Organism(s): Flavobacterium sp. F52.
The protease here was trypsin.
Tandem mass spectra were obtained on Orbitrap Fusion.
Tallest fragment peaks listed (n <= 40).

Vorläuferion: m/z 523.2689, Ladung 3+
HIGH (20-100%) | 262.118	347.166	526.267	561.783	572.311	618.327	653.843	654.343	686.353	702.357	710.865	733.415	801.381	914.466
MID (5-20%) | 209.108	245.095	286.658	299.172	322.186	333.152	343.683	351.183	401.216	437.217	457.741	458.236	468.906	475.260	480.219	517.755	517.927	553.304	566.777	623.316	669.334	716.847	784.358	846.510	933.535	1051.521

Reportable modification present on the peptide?
No, there is none to report.

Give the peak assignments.
  347.17 y3 +GDR
  475.26 y4 +K
  572.31 y5 +P
  286.66 y5++
  686.35 y6 +N
  343.68 y6++
  801.38 y7 +D
  914.47 y8 +L
  457.74 y8++
  1051.52 y9 +H
  526.27 y9++
  561.78 y10++ +A
  618.33 y11++ +L
  653.84 y12++ +A
  710.87 y13++ +N
  262.12 b2 +FN
  333.15 b3 +A
  458.24 y4-NH3
  669.33 y6-NH3
  784.36 y7-NH3
  517.76 y9-NH3++
  702.36 y13-NH3++
  245.10 b2-NH3
  299.17 internal NAL
  322.19 internal LAH
  480.22 internal HLDN
  654.34 y12++ M+1

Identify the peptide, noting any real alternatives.
FNALAHLDNPKGDR - 99%

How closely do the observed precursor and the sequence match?
Computed m/z 523.2707, giving -3.5 ppm error.

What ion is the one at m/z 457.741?
m/z 457.741 is labelled y8++, which refers to the last 8 residues (LDNPKGDR), charge 2+.

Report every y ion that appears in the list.
y3, y4, y5, y6, y7, y8, y9, y10, y11, y12 and y13.

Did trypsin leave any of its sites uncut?
No cut occurred after K11, so the count is 1.